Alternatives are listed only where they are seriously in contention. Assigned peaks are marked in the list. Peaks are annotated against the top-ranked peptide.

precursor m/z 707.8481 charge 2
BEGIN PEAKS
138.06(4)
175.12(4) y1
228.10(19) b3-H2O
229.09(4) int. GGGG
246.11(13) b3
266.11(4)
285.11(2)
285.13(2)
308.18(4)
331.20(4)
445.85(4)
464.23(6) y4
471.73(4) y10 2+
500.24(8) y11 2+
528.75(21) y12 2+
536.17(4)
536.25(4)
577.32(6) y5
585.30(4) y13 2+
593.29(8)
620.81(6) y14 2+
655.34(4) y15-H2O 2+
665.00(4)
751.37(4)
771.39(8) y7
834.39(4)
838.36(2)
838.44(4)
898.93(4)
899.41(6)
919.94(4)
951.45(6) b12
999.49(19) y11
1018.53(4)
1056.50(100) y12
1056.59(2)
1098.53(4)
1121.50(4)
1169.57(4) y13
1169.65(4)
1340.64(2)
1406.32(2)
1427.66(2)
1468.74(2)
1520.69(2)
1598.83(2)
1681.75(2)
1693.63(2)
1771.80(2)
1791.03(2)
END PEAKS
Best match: SSAIGGGGGGHISAMR
Confidence: confident
Modifications: none
Elemental formula: C56H95N21O20S
Precursor neutral mass: 1413.682 Da
Order not shown by the fragments: G10-H11, S13-M15

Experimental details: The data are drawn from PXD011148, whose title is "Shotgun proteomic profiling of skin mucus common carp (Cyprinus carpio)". This one is from Cyprinus carpio. Mucus solubilized in urea/thiourea/CHAPS lysis buffer, sonicated; 1D SDS-PAGE, silver staining, in-gel trypsin digestion; nano-LC on a 25 cm PepMap C18 column, TripleTOF 5600+ with IDA library runs and SWATH quantification. Experimental condition: material: skin mucus; treatment: Ichthyophthirius multifiliis exposure by cohabitation; time: 1 day post-exposure; group: exposed 1 day. Digestion was done with trypsin. Analysis was carried out on TripleTOF 5600.